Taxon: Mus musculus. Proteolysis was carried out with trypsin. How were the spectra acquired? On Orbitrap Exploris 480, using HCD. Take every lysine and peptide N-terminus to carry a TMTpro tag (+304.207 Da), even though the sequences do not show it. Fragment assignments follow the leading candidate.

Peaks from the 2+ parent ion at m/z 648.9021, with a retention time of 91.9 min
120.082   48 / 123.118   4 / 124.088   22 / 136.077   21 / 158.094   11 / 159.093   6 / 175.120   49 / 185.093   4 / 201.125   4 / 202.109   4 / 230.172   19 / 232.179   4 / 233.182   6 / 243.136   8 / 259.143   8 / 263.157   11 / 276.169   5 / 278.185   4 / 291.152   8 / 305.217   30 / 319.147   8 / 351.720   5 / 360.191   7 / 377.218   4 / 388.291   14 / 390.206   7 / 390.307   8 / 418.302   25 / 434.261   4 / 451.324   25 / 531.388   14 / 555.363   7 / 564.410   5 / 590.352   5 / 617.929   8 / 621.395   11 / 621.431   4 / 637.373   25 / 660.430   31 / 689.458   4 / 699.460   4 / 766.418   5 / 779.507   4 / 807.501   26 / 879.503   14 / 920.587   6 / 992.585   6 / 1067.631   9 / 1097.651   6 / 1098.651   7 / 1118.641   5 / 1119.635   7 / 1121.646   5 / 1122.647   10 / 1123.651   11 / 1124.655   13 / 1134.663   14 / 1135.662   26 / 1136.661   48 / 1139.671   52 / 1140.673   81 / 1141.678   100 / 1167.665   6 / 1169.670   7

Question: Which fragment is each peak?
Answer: 175.120 -> y1, 276.169 -> y2, 377.218 -> y3, 637.373 -> y5, 766.418 -> y6, 879.503 -> y7, 418.302 -> b1, 531.388 -> b2, 660.430 -> b3, 807.501 -> b4, 920.587 -> b5, 158.094 -> y1-NH3, 259.143 -> y2-NH3, 360.191 -> y3-NH3, 390.307 -> a1, 779.507 -> a4, 390.206 -> int IEF, 120.082 -> Imm-F, 305.217 -> whole tag

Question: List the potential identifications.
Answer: {"LIEFLTTR": 0.99}

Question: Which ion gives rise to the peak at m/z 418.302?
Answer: What appears at m/z 418.302 is b1, namely the first residue (L), charge 1+.

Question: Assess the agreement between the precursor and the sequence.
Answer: m/z calculated: 648.8960. Resulting error: +9.5 ppm.